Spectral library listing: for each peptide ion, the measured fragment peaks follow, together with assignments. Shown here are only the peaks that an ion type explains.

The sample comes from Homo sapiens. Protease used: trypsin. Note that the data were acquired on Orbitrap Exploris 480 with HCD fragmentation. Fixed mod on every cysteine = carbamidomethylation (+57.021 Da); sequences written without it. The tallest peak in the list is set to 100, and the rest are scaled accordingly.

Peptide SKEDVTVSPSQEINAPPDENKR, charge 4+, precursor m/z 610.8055
[173.1282,6%] <int(VT-CO)>
[175.1193,100%] <y1>
[185.0926,5%] <int(SP)>
[201.1245,4%] <int(VT)>
[216.1369,3%] <b2>
[313.1501,4%] <int(PSQ)>
[371.1979,4%] <b7-H2O++>
[423.7095,3%] <b8++>
[428.2208,39%] <y7++>
[442.1885,6%] <b4-H2O>
[463.7453,4%] <y8++>
[520.7612,5%] <y9++>
[532.2636,9%] <y14+++>
[546.3068,4%] <y4>
[555.2755,4%] <int(PSQEI)>
[559.2662,6%] <b5>
[561.2835,5%] <y15+++>
[577.2980,5%] <y10++>
[642.3176,13%] <b6-H2O>
[660.3179,12%] <b6>
[661.3337,7%] <y5>
[697.3326,4%] <y12-NH3++>
[705.8618,3%] <y12++>
[740.3560,8%] <y6-H2O>
[741.3728,9%] <b7-H2O>
[749.3639,7%] <y13++>
[758.3808,19%] <y6>
[759.3882,19%] <b7>
[797.8931,16%] <y14++>
[798.4017,18%] <y14++ 13C>
[828.4030,6%] <b8-H2O>
[841.4033,7%] <y15++>
[841.9236,8%] <b16++>
[846.4301,8%] <b8>
[855.4332,36%] <y7>
[926.4677,7%] <y8>
[1040.5092,9%] <y9>
Conf.: 99%

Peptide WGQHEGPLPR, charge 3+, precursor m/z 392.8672
[158.0920,17%] <y1-NH3>
[159.0918,28%] <immonium W>
[175.1191,100%] <y1>
[241.6587,5%] <y4++>
[246.6041,6%] <b4-NH3++>
[255.1464,4%] <y2-NH3>
[272.1722,24%] <y2>
[311.1251,7%] <b5-NH3++>
[323.1474,4%] <int(GQH)>
[385.2563,6%] <y3>
[387.1924,6%] <p-NH3+++>
[403.2195,13%] <y7++>
[482.3094,12%] <y4>
[492.1980,4%] <b4-NH3>
[495.7601,13%] <y9++>
[539.3317,29%] <y5>
[668.3723,16%] <y6>
[678.2595,11%] <b6-NH3>
[805.4376,9%] <y7>
Conf.: 99%